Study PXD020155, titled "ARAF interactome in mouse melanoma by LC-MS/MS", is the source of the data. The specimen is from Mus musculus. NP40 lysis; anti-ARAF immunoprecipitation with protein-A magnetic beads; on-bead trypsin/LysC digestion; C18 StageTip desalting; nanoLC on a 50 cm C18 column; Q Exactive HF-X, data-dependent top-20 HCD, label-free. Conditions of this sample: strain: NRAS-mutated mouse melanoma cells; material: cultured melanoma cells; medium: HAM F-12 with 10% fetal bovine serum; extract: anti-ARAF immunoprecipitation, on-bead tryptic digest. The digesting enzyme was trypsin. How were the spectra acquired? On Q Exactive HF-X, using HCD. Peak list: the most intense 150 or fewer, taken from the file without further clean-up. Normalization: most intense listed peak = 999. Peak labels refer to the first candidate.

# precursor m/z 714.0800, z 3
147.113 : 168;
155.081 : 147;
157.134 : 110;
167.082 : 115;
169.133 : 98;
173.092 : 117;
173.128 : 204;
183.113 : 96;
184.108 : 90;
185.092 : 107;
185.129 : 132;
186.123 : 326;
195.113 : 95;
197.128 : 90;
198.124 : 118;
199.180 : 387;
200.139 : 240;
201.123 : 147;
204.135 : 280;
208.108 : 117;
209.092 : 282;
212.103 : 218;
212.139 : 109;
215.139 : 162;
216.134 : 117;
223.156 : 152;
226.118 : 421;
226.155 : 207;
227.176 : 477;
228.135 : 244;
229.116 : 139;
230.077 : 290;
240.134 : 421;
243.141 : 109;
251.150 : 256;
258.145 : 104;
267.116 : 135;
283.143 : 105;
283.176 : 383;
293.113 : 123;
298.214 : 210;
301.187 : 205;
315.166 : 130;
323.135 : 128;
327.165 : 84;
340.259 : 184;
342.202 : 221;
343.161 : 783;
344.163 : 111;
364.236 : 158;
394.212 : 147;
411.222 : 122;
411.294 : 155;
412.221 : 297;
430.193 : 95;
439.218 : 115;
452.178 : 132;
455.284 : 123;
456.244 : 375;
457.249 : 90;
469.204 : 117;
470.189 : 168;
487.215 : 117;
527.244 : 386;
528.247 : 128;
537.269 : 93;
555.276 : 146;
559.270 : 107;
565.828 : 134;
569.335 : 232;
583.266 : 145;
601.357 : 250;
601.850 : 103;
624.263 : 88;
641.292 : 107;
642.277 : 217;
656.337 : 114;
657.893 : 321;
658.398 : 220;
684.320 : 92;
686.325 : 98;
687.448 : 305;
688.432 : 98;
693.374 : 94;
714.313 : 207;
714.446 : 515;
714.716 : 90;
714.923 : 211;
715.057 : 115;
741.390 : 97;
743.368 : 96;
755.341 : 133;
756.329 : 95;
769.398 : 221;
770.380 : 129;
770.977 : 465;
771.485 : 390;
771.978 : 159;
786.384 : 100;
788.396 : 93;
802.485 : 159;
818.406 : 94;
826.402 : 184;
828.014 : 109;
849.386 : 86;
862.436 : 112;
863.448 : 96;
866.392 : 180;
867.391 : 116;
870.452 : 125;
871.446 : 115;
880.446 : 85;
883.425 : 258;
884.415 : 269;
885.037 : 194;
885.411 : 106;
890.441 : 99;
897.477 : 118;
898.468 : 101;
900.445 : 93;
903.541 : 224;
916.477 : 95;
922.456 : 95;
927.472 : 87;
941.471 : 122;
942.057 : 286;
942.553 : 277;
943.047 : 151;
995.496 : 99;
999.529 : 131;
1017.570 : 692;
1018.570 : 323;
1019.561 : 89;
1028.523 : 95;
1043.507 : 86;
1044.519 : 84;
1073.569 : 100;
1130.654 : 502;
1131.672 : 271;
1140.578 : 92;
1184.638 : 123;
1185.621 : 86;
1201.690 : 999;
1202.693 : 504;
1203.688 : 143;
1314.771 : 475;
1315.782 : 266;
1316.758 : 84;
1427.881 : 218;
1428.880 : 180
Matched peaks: 1201.690 is y11+ | 343.161 is internal IND | 1017.570 is y9+ | 1202.693 is y11+ isotope | 1130.654 is y10+ | 1314.771 is y12+ | 770.977 is y14++ | 240.134 is b3-H2O+ | 771.485 is y14++ isotope | 456.244 is internal INDI | 186.123 is y2-H2O+ | 1018.570 is y9+ isotope | 657.893 is y12++ | 687.448 is y6+ | 942.057 is y17++ | 204.135 is y2+ | 942.553 is y17++ isotope | 1315.782 is y12+ isotope | 601.357 is y11++ | 903.541 is y8+ | 342.202 is internal DII | 658.398 is y12++ isotope | 1427.881 is y13+ | 298.214 is internal LIA | 885.037 is y16++ | 340.259 is internal IIL | 1428.880 is y13+ isotope | 147.113 is y1+ | 470.189 is b5-NH3+ | 802.485 is y7+ | 411.294 is internal ILIA | 943.047 is y17++ 2nd isotope | 201.123 is y4-NH3++ | 583.266 is b6-NH3+ | 1203.688 is y11+ 2nd isotope | 565.828 is y10++ | 315.166 is internal SIN | 455.284 is internal DIIL | 487.215 is b5+ | 469.204 is b5-H2O+ | 344.163 is internal IND isotope | 258.145 is b3+ | 430.193 is internal SIND | 457.249 is internal INDI isotope
Plausible peptides:
  GSINDIILIALNTDLRTIGK | 0.99
Mods: none
Chemical formula: C94H166N26O30
Error: -3.8 ppm
Bonds covered: 14 of 19
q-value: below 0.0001
Protein: Tudor domain-containing protein 3 (Tdrd3, Q91W18)
Taxon: Mus musculus
Residues the ladder does not order: G1-I3, L15-I18